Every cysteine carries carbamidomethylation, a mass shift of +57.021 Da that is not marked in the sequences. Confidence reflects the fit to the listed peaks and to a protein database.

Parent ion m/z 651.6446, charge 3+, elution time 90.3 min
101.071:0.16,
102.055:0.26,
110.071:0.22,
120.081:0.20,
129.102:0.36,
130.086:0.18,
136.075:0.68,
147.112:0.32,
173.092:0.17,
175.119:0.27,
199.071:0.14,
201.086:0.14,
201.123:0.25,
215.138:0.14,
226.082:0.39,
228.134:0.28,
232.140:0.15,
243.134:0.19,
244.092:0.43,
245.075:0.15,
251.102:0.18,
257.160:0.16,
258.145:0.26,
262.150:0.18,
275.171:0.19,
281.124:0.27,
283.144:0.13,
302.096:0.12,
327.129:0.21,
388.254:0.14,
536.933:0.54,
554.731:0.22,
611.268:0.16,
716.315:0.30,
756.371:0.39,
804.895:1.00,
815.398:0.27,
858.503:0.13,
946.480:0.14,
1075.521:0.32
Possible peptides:
#1 ENTPGSENHEDIELLQK (0.90)
Chemical formula: C81H129N23O33
Calculated mass: 1951.9123 Da
Cleavages seen: 6 of 16
Organism: Homo sapiens
Observed mass: 1951.912 Da
Interpreted peaks:
  804.895 y14²⁺
  536.933 y14³⁺
  244.092 b2
  226.082 b2-H2O
  756.371 y13²⁺
  129.102 y1-H2O
  147.112 y1
  258.145 y2-NH3
  102.055 a1
  110.071 H immonium
  327.129 b3-H2O
  275.171 y2
  130.086 y1-NH3
  101.071 Q immonium
  257.160 y2-H2O
  388.254 y3

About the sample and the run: Sample from Homo sapiens. Fragmentation used: HCD.